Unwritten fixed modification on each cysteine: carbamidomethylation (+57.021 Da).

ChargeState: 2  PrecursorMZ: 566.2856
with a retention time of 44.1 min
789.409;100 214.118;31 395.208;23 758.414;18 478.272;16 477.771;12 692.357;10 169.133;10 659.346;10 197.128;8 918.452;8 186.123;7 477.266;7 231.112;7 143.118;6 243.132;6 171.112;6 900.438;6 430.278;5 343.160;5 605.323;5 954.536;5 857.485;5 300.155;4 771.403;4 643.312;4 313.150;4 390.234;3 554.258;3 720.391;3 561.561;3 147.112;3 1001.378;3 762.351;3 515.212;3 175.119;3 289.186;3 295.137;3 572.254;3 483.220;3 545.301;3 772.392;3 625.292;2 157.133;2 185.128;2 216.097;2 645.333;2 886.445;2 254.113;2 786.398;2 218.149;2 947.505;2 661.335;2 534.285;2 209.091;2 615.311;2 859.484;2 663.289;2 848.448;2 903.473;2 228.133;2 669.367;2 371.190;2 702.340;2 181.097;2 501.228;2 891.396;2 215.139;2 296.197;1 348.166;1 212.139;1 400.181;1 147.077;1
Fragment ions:
y1 +K: 147.112
y2 +A: 218.149
y3 +A: 289.186
y4 +T: 390.234
y5 +S: 477.266
y6 +Q: 605.323
y7 +S: 692.357
y8 +P: 789.409
y8^2+: 395.208
y9 +E: 918.452
b2 +(carb)-GL: 214.118
b3 +E: 343.160
y8-18: 771.403
y9-18: 900.438
a2: 186.123
int. LE-28: 215.139
int. SQ: 216.097
int. LE: 243.132
int. PSQ-18: 295.137
int. PSQ: 313.150
int. PSQS: 400.181
int. PSQST: 501.228
Peptide call: (carb)-GLEPSQSTAAK (confidence 99%)
Molecular formula: C46H78N14O19
Error: -0.1 ppm
Bonds covered: 9 of 10
Protein: ATP-dependent RNA helicase DDX24 (DDX24, Q9GZR7)
Protein positions: 162-172
Order not fixed by the main ion series: G1-L2

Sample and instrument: Sample from Homo sapiens. Conditions of this sample: strain: NB4; material: cells; medium: RPMI-1640; method: label-free nanoLC-MS/MS, Q Exactive, Top10 HCD. Peptides were produced with trypsin as the protease. Method used for fragmentation: HCD.